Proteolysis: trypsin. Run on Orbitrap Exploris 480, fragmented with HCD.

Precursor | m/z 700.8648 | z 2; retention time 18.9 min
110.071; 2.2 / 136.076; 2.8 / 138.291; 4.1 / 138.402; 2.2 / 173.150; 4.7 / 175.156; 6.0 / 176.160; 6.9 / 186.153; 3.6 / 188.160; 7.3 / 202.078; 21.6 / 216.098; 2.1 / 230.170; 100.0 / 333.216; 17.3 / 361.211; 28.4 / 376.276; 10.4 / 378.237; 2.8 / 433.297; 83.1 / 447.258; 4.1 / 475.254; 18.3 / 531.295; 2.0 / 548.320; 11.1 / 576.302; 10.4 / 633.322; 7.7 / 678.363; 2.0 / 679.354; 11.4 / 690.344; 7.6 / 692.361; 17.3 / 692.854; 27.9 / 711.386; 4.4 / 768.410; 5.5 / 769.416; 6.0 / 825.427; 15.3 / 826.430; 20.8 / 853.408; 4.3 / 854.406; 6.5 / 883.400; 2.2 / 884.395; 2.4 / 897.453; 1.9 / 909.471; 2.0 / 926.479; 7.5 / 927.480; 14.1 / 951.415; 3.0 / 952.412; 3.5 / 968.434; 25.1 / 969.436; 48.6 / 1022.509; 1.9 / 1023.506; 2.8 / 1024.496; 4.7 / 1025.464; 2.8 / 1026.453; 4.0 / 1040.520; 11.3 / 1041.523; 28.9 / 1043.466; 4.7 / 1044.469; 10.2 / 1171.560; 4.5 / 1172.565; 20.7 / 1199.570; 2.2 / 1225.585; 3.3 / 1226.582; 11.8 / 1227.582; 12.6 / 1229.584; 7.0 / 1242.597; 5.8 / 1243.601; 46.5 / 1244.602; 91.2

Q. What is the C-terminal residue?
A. It is lysine (K).

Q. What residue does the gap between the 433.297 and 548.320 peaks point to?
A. With a residue mass of 115.027, aspartate (D) matches the gap of 115.023.

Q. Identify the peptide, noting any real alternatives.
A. (tmt)-MNTGGYDGK(tmt) - secure, 99%

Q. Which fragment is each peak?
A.
imm. Y	136.076
int(TGG)	216.098
tag ion	230.170
a1	333.216
b1	361.211
y1	376.276
y2	433.297
a2	447.258
b2	475.254
y3-NH3	531.295
y3	548.320
b3	576.302
b4	633.322
b5	690.344
y4	711.386
y5	768.410
y6	825.427
b6	853.408
y7	926.479
b7-NH3	951.415
b7-NH3 13C	952.412
b7	968.434
y8-H2O	1022.509
b8	1025.464
y8	1040.520

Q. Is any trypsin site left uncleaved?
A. No, none.

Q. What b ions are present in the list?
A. b1, b2, b3, b4, b5, b6, b7 and b8.

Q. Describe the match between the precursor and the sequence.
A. We calculate m/z 700.8658, so the error is -1.5 ppm.

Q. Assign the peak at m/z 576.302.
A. m/z 576.302 is due to b3, that is, the first 3 residues (MNT), charge 1+.